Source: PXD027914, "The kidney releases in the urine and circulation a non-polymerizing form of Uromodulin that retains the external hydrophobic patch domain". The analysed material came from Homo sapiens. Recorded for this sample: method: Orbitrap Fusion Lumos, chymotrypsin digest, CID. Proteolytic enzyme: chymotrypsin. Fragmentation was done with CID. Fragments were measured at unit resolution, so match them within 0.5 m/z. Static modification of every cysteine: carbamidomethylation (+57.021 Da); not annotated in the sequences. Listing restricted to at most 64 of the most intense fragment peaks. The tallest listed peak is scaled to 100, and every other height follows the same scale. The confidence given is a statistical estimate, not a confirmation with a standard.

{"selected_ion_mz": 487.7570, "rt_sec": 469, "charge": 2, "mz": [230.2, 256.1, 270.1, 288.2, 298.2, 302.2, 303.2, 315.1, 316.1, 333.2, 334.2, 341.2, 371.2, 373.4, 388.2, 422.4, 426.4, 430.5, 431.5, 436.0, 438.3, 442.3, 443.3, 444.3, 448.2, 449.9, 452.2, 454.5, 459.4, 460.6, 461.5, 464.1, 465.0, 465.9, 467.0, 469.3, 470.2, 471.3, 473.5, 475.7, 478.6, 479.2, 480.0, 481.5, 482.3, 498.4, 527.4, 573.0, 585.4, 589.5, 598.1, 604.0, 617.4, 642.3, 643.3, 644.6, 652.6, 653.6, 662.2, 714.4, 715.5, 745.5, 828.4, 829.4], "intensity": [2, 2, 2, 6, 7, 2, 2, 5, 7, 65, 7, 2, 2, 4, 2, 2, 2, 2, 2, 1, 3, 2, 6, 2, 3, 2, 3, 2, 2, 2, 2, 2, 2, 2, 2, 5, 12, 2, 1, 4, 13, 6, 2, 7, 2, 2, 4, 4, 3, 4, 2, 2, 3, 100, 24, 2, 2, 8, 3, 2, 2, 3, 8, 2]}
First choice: RVAAEDWK
Conf.: 98%
Alternatives: none
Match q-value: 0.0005
Precursor neutral mass: 973.499 Da
Peptide ends: one end was not made by the enzyme
Order taken from the database: R1-E5
Annotation:
ion	m/z
y(2)	333.2
y(3)	448.2
p-H2O++	478.6
b(5)	527.4
b(6)	642.3
b(6) M+1	643.3
b(7)	828.4
b(7) M+1	829.4